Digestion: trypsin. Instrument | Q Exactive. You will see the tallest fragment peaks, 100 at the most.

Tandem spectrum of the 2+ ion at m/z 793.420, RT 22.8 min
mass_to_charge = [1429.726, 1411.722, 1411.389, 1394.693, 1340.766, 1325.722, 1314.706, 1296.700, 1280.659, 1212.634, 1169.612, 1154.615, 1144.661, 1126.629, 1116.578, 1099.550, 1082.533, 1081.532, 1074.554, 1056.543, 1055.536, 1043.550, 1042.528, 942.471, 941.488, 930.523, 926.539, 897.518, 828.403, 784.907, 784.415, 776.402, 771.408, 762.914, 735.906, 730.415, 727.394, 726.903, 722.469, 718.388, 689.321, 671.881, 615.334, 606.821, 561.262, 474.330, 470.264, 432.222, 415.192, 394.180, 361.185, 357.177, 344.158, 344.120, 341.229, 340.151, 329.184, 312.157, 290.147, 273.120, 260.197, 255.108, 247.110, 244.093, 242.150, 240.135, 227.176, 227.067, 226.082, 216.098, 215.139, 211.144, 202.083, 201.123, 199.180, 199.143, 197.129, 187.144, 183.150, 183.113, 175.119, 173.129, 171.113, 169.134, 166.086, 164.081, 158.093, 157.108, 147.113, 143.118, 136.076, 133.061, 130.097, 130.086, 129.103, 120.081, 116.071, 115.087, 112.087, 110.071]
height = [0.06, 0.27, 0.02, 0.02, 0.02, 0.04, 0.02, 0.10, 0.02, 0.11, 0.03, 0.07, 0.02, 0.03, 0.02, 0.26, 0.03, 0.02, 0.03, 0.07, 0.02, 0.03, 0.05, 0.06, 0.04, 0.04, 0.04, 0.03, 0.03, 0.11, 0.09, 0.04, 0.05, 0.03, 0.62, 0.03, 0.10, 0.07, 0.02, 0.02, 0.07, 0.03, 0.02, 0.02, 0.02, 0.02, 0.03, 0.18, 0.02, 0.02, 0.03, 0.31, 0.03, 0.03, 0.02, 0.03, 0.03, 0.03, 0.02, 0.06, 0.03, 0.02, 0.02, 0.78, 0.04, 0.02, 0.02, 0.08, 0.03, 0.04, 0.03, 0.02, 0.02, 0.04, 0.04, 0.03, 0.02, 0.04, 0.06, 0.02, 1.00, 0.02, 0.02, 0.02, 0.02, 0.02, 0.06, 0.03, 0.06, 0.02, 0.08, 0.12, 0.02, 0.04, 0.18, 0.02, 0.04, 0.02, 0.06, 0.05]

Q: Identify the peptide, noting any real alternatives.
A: DQLIGTLRQEAADR
Match confidence: high, 99%

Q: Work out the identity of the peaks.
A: [(112.087, "immonium R-17"), (143.118, "int(IG-28)"), (157.108, "y1-18"), (158.093, "y1-17"), (171.113, "int(IG)"), (175.119, "y1"), (187.144, "int(TL-28)"), (197.129, "int(TL-18)"), (199.180, "int(LI-28)"), (215.139, "int(TL)"), (216.098, "a2"), (226.082, "b2-18"), (227.067, "b2-17"), (227.176, "int(LI)"), (242.150, "int(QL)"), (244.093, "b2"), (273.120, "y2-17"), (290.147, "y2"), (329.184, "a3"), (340.151, "b3-17"), (344.158, "y3-17"), (357.177, "b3"), (361.185, "y3"), (415.192, "y4-17"), (432.222, "y4"), (470.264, "b4"), (561.262, "y5"), (606.821, "y11-17(2+)"), (615.334, "y11(2+)"), (671.881, "y12(2+)"), (689.321, "y6"), (726.903, "y13-18(2+)"), (727.394, "y13-17(2+)"), (735.906, "y13(2+)"), (784.415, "parent-18(2+)"), (784.907, "parent-17(2+)"), (828.403, "y7-17"), (897.518, "b8"), (941.488, "y8-17"), (1042.528, "y9-17"), (1099.550, "y10-17"), (1116.578, "y10"), (1126.629, "a10"), (1154.615, "b10"), (1212.634, "y11-17"), (1296.700, "b12"), (1325.722, "y12-17"), (1394.693, "b13-17"), (1411.722, "b13")]

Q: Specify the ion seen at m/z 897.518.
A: Peak at m/z 897.518, assigned b8: the first 8 residues (DQLIGTLR), charge 1+.

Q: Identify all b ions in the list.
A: b2, b3, b4, b8, b10, b12 and b13.

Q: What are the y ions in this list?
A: y1, y2, y3, y4, y5, y6, y10, y11, y12 and y13.

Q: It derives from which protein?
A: OmpA-like domain-containing protein (NITMOv2_2507, A0A0K2GD97), residues 243 to 256.